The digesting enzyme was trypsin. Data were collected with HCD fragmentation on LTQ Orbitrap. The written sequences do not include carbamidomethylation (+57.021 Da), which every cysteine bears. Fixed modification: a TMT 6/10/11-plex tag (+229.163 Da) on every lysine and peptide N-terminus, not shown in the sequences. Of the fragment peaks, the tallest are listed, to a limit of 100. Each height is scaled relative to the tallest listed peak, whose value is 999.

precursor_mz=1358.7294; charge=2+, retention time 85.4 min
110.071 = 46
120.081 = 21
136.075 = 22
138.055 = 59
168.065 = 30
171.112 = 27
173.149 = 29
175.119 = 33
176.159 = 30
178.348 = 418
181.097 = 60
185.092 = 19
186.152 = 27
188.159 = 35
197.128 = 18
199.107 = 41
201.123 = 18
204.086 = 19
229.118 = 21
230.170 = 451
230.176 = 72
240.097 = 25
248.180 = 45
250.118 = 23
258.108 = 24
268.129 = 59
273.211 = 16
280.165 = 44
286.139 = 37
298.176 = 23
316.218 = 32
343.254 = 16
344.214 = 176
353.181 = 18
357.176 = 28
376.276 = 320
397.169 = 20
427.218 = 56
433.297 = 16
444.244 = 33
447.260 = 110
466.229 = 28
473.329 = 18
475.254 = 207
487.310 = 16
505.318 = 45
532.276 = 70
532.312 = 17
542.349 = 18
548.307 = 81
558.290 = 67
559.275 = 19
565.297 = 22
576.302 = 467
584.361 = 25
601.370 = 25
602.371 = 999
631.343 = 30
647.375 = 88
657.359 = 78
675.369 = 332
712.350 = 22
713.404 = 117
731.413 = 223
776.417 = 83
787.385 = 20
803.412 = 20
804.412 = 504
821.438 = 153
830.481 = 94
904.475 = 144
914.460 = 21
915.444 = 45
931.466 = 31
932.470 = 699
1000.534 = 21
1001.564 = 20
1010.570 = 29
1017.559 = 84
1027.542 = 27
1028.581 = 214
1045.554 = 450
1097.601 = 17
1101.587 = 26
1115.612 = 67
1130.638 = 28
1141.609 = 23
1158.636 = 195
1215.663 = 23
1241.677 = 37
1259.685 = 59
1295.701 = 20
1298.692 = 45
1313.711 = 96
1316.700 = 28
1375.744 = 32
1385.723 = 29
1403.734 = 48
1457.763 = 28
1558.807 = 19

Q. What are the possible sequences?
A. NMTVEQLLTGSPTSPTVEPEK, probability 0.99

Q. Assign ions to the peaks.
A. y1 = 376.276 | y2 = 505.318 | y3 = 602.371 | y4 = 731.413 | y5 = 830.481 | y7 = 1028.581 | y8 = 1115.612 | y10 = 1313.711 | y10^2+ = 657.359 | y12 = 1457.763 | y13 = 1558.807 | b1 = 344.214 | b2 = 475.254 | b3 = 576.302 | b4 = 675.369 | b5 = 804.412 | b6 = 932.470 | b7 = 1045.554 | b8 = 1158.636 | b9 = 1259.685 | b10 = 1316.700 | b11 = 1403.734 | y2-H2O = 487.310 | y3-H2O = 584.361 | y4-H2O = 713.404 | y7-H2O = 1010.570 | y8-H2O = 1097.601 | y10-H2O = 1295.701 | b3-H2O = 558.290 | b3-NH3 = 559.275 | b5-NH3 = 787.385 | b6-H2O = 914.460 | b6-NH3 = 915.444 | b7-H2O = 1027.542 | b8-NH3 = 1141.609 | b9-H2O = 1241.677 | b10-H2O = 1298.692 | b11-H2O = 1385.723 | a1 = 316.218 | a2 = 447.260 | a3 = 548.307 | a4 = 647.375 | a5 = 776.417 | a6 = 904.475 | a7 = 1017.559 | a8 = 1130.638 | a11 = 1375.744 | internal PT-CO = 171.112 | internal PT-H2O = 181.097 | internal SP = 185.092 | internal PT = 199.107 | internal TV = 201.123 | internal VE = 229.118 | internal EQ-H2O = 240.097 | internal EQ = 258.108 | internal SPT-H2O = 268.129 | internal PTV-H2O = 280.165 | internal SPT = 286.139 | internal PTV = 298.176 | internal VEQ = 357.176 | internal PTVE = 427.218 | intact tag = 230.170

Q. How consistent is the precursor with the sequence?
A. +1.3 ppm, based on a calculated m/z of 1358.7276.

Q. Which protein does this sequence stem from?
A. (E3-independent) E2 ubiquitin-conjugating enzyme (UBE2O, Q9C0C9, Homo sapiens), residues 826 to 846 (shared; other genes: 1).

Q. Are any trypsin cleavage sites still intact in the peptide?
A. No missed cleavages.